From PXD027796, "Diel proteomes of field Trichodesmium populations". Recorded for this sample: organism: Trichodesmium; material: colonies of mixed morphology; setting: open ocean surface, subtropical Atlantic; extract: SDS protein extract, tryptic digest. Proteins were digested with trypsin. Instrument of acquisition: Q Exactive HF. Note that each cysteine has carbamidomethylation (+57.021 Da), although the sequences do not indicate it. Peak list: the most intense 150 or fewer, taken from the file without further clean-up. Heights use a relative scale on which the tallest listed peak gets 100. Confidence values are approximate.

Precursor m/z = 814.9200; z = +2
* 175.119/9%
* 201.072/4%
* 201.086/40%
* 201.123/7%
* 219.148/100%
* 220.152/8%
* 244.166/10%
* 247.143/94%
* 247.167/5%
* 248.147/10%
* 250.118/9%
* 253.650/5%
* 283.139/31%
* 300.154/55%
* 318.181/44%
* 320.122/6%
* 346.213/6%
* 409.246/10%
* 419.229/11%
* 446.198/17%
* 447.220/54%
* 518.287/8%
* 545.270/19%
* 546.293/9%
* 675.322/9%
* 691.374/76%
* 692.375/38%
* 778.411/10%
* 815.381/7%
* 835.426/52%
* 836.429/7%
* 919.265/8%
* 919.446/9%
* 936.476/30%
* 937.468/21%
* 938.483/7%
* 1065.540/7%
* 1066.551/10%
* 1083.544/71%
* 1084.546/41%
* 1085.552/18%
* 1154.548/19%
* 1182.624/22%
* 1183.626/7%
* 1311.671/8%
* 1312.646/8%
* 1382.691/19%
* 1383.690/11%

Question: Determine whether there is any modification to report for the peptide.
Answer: The answer is no.

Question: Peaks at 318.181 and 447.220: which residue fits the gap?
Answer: The separation is 129.039, consistent with glutamate (E) at residue mass 129.043.

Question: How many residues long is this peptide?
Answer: Length: 15 residues.

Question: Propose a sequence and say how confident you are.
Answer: FVAEVFTGSPGQYVK
Certainty: 99%

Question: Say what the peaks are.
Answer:
mz,ion
409.246,y3
691.374,y6
778.411,y7
835.426,y8
936.476,y9
1083.544,y10
1182.624,y11
1311.671,y12
1382.691,y13
247.143,b2
318.181,b3
447.220,b4
546.293,b5
919.446,y9-NH3
1065.540,y10-H2O
219.148,a2
419.229,a4
201.086,AE internal
283.139,PGQ internal
300.154,VAE internal
545.270,PGQYV internal
220.152,a2 isotope
248.147,b2 isotope
692.375,y6 isotope
836.429,y8 isotope
1066.551,y10-H2O isotope
1084.546,y10 isotope
1085.552,y10 2nd isotope
1183.626,y11 isotope
1383.690,y13 isotope

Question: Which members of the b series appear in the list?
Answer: b2, b3, b4 and b5.

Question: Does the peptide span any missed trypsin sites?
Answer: Missed sites: 0.

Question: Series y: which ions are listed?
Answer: y3, y6, y7, y8, y9, y10, y11, y12 and y13.

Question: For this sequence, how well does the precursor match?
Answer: Since the calculated m/z is 814.9196, the error works out to +0.5 ppm.